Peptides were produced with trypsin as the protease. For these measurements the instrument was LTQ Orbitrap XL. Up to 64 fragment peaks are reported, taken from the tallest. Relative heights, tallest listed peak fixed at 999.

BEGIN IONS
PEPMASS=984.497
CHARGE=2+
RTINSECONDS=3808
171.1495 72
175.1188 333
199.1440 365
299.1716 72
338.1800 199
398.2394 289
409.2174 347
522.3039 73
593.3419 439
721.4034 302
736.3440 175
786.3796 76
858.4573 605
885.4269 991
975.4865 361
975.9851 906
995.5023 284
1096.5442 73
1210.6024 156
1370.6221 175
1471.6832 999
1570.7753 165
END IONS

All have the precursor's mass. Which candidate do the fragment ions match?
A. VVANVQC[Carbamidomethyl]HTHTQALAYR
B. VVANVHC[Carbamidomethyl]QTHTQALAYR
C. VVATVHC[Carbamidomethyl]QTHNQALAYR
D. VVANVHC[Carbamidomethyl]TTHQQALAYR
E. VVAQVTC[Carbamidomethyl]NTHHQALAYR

Candidate E, VVAQVTC[Carbamidomethyl]NTHHQALAYR. Matched b and y ions per candidate: 8 for A, 8 for B, 8 for C, 8 for D and 17 for E.

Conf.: 0.99
Labelled peaks: 1471.6832 -> y12 | 885.4269 -> y15++ | 975.9851 -> precursor-NH3++ | 858.4573 -> y7 | 593.3419 -> y5 | 199.1440 -> b2 | 975.4865 -> precursor-H2O++ | 409.2174 -> y3 | 175.1188 -> y1 | 721.4034 -> y6 | 398.2394 -> b4 | 995.5023 -> y8 | 338.1800 -> y2 | 736.3440 -> y12++ | 1370.6221 -> y11 | 1570.7753 -> y13 | 1210.6024 -> y10 | 1096.5442 -> y9 | 522.3039 -> y4 | 299.1716 -> int VAQ | 171.1495 -> a2